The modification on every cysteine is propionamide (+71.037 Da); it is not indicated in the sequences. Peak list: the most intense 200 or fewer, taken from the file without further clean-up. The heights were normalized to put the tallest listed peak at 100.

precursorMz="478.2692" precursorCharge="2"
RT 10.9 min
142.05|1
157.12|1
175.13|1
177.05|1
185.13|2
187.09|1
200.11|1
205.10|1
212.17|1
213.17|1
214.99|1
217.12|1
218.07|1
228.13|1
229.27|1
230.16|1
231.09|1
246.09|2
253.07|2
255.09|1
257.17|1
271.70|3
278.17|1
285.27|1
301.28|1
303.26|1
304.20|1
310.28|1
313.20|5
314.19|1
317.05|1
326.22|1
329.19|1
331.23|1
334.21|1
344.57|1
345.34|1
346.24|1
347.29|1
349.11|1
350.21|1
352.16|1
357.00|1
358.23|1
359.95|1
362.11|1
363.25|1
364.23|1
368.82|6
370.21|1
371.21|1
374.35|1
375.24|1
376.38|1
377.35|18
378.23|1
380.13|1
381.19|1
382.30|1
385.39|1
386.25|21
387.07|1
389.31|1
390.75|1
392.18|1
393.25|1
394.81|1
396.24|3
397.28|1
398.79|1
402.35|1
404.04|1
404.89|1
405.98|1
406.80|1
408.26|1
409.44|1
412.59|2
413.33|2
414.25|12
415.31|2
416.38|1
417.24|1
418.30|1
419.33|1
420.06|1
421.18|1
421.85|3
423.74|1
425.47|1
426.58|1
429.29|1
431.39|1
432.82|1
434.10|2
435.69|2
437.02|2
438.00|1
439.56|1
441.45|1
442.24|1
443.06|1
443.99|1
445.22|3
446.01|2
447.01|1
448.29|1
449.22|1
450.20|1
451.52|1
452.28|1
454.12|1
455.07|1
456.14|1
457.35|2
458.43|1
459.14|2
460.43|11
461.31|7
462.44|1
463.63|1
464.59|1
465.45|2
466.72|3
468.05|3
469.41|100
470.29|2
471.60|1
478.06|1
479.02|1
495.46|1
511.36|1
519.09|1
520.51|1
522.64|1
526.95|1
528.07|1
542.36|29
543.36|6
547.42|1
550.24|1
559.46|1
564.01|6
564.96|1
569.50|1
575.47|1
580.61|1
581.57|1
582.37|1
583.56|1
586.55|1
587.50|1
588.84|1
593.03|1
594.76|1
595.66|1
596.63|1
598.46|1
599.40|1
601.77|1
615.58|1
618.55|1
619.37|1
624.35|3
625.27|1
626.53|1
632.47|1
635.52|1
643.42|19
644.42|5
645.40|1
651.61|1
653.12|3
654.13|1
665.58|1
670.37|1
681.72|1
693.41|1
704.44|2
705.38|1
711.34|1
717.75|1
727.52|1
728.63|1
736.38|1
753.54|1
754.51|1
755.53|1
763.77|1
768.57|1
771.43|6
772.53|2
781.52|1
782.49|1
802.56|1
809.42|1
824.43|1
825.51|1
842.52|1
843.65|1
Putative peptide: IAQTPAAQR
Reliability: very strong
PTMs: none | Theoretical neutral mass: 954.5247 Da | Precursor mass error: -0.9 ppm | Bonds covered: 5 of 8 | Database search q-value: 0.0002 | Stretches of unproven order: A6-R9
Fragment annotation: 185.13 b2, 271.70 y5(2+), 313.20 b3, 377.35 y7-18(2+), 386.25 y7(2+) or a4, 396.24 b4-18, 397.28 b4-18 M+1, 414.25 b4, 415.31 b4 M+1, 421.85 y8(2+), 445.22 y4, 469.41 parent-18(2+), 542.36 y5, 543.36 y5 M+1, 643.42 y6, 644.42 y6 M+1, 771.43 y7, 772.53 y7 M+1

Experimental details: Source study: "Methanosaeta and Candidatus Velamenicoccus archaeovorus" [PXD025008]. Sample conditions: run type: fraction series; organism: Methanosaeta and Candidatus Velamenicoccus archaeovorus (enrichment culture); material: cells; medium: methanogenic medium with limonene as carbon source; extract: 10 000 S pellet (10kS cells); fraction: gel slice 02. Protein digestion was performed with trypsin. Peptides were fragmented with CID and the spectra were recorded on LTQ Orbitrap Velos. Fragment masses are of low resolution, good to about 0.5 m/z.